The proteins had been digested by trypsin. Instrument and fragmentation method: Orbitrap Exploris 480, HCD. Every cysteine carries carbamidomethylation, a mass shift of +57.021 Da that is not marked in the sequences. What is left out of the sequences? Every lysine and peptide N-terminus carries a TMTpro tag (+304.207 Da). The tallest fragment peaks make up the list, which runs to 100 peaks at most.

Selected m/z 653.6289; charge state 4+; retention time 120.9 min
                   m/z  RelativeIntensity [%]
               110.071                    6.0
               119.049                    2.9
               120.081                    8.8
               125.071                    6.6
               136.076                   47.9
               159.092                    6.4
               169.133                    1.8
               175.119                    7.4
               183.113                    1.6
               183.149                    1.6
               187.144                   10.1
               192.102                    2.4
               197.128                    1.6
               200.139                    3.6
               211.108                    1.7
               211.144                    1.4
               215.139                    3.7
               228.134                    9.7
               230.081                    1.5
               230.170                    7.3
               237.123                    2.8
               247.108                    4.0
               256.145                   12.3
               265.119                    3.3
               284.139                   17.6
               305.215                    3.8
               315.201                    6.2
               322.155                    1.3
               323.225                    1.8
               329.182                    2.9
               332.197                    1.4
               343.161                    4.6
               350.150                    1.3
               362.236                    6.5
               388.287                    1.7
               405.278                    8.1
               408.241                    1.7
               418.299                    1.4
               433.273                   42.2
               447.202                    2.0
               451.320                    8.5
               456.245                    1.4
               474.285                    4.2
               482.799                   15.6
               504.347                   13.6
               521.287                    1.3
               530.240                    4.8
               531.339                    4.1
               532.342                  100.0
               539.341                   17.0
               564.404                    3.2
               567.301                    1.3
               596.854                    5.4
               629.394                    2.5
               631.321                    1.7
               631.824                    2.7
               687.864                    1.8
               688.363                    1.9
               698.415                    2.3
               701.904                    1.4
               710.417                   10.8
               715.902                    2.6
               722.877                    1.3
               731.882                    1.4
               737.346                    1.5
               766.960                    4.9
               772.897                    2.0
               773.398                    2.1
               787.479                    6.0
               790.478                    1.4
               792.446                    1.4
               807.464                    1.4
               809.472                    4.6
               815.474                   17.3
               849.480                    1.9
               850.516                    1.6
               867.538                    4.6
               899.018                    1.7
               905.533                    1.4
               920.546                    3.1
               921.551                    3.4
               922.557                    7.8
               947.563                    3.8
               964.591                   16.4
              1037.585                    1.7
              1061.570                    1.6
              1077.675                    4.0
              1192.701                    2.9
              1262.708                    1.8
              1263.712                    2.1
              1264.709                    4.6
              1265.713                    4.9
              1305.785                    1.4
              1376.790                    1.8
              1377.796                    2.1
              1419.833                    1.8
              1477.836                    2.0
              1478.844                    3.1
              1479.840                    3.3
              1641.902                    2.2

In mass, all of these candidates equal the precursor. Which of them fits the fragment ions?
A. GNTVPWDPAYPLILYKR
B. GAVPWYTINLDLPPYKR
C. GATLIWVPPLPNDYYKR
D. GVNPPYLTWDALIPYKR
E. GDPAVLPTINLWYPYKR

Result: B, GAVPWYTINLDLPPYKR.

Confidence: almost certain, 99%
Peak assignments:
- b3, 532.342
- imm Y, 136.076
- b2, 433.273
- internal PW, 284.139
- b5, 815.474
- y6++, 539.341
- y5, 964.591
- y5++, 482.799
- a3, 504.347
- internal PW-CO, 256.145
- y9++, 710.417
- internal TI-CO, 187.144
- internal IN, 228.134
- a2, 405.278
- y1, 175.119
- b1, 362.236
- imm W, 159.092
- a5, 787.479
- y7++, 596.854
- y10++, 766.960
- y4, 867.538
- internal NLD, 343.161
- y5-NH3++, 474.285
- internal YT-H2O, 247.108
- y6, 1077.675
- y5-NH3, 947.563
- tag ion, 305.215
- internal TI, 215.139
- internal IN-CO, 200.139
- internal YT, 265.119
- internal TIN, 329.182
- y7, 1192.701
- internal YT-CO, 237.123
- b4, 629.394
- internal PWY, 447.202
- y9, 1419.833
- internal VP-CO, 169.133
- y12++, 899.018
- internal LP-CO, 183.149
- b7-H2O, 1061.570
- internal VP, 197.128
- y4-NH3, 850.516
- internal INLD, 456.245
- internal LP, 211.144
- internal PPYK, 790.478
- y8, 1305.785
- y9-NH3++, 701.904
- internal WY, 350.150
- internal WY-CO, 322.155